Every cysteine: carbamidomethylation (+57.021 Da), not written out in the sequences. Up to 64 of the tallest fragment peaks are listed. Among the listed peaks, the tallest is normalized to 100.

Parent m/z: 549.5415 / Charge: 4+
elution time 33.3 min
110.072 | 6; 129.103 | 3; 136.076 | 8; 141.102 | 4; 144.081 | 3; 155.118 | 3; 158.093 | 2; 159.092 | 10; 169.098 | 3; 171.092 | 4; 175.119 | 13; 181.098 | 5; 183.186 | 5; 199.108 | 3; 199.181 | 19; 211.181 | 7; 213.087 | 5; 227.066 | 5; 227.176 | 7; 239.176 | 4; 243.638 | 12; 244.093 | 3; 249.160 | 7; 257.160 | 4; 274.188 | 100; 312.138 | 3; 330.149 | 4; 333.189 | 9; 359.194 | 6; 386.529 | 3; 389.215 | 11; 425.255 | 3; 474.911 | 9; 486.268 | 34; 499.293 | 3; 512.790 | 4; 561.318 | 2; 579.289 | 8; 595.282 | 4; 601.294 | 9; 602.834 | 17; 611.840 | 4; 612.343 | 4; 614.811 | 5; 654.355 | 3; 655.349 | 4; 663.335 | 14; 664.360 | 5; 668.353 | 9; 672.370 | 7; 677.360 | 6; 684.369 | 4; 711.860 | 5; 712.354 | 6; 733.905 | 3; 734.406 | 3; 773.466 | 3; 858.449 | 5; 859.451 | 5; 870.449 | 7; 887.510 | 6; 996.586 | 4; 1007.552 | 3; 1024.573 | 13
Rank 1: YLQRIVNHPTMLQDPDVR
Posterior probability: 99%
Modified residues: none | Elemental formula: C96H155N29O28S | Calculated mass: 2194.1317 Da | Precursor mass error: +2.4 ppm | Taxon: Homo sapiens | Measured neutral mass: 2194.137 Da | Order not fixed by the main ion series: Y1-R4, I5-V6, P9-T10
Marked peaks: 274.188 is y2, 486.268 is y4, 602.834 is b10-H2O^2, 175.119 is y1, 1024.573 is b8, 243.638 is y4^2, 389.215 is y3, 601.294 is y5, 668.353 is b11-H2O^2, 136.076 is imm(Y), 249.160 is a2, 677.360 is b11^2, 110.072 is imm(H), 887.510 is b7, 181.098 is PT-H2O internal, 213.087 is DP internal, 612.343 is b10^2 iso1, 611.840 is b10^2, 512.790 is b8^2, 257.160 is y2-NH3, 330.149 is PTM internal, 244.093 is QD internal, 734.406 is b12^2 iso1, 1007.552 is b8-NH3, 773.466 is b6, 312.138 is PTM-H2O internal, 199.108 is PT internal, 733.905 is b12^2, 561.318 is b4, 158.093 is y1-NH3

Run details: Sample from Homo sapiens. The digesting enzyme was trypsin. Spectra were acquired by HCD fragmentation.